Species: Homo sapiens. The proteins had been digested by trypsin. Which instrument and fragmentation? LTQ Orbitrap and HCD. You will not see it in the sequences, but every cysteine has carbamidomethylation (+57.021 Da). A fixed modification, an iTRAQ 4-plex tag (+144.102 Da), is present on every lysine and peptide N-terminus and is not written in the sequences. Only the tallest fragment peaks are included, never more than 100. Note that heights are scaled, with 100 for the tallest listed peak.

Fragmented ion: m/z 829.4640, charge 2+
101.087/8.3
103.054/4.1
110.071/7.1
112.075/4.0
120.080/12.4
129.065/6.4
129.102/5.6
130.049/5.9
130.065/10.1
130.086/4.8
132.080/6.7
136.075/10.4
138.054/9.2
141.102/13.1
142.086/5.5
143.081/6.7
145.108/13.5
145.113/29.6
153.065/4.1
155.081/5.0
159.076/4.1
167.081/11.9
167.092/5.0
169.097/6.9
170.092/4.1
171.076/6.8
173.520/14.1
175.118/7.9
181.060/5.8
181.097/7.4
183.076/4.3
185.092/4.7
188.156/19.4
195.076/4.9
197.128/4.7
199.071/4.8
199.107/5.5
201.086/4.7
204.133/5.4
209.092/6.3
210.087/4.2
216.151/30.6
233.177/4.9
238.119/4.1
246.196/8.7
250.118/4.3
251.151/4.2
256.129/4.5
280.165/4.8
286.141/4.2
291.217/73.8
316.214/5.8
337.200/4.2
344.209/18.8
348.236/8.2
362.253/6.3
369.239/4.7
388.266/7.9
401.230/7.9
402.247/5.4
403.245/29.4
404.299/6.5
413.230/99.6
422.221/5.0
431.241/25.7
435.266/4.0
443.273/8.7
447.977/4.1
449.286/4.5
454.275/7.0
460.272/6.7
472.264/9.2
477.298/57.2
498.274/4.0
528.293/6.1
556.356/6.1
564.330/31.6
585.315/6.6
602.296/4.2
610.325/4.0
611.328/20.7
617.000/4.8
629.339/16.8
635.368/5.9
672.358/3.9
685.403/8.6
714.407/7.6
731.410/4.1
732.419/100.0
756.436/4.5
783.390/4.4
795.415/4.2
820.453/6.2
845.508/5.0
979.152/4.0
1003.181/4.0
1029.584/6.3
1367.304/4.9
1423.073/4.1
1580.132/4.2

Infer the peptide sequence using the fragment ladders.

Converting the precursor at m/z 829.4640 (2+) to neutral mass gives 1656.913 Da.

Reading the y ions from the C-terminus, with water plus a proton (19.018) as the start:
y1 291.217: +272.199 = K(+144.10)
y2 477.298: +186.081 = W
y3 564.330: +87.032 = S
y4 635.368: +71.038 = A
y5 732.419: +97.051 = P
y6 845.508: +113.089 = L/I
y8 1029.584: +184.076 = a gap, perhaps P + S
MH+ minus the last y ion: 628.34 = residues not identified by this step

Reading from the N-terminal end, the b series starts at a proton (1.007):
b1 216.151: +215.144 = A with the terminal +144.10
b2 344.209: +128.058 = Q
b3 431.241: +87.032 = S
b4 528.293: +97.052 = P
b5 629.339: +101.046 = T

These steps get as far as AQSPT[184.076]LPASWK, leaving the gaps open. L is written for L/I.

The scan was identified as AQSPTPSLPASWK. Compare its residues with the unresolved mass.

184.076 = PS (calculated 184.085)
Whole peptide: calculated 1656.908 Da, measured 1656.913.

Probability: 0.99
Assigned peaks:
- 291.22: y1
- 477.30: y2
- 564.33: y3
- 635.37: y4
- 732.42: y5
- 845.51: y6
- 1029.58: y8
- 216.15: b1
- 344.21: b2
- 431.24: b3
- 528.29: b4
- 629.34: b5
- 460.27: y2-NH3
- 714.41: y5-H2O
- 413.23: b3-H2O
- 611.33: b5-H2O
- 795.42: b7-H2O
- 188.16: a1
- 316.21: a2
- 403.25: a3
- 820.45: parent-H2O 2+
- 141.10: PA-CO internal
- 159.08: AS internal
- 167.08: SP-H2O internal
- 169.10: PA internal
- 181.10: PT-H2O internal
- 185.09: SP internal
- 199.11: PT internal
- 238.12: PAS-H2O internal
- 256.13: PAS internal
- 286.14: SPT internal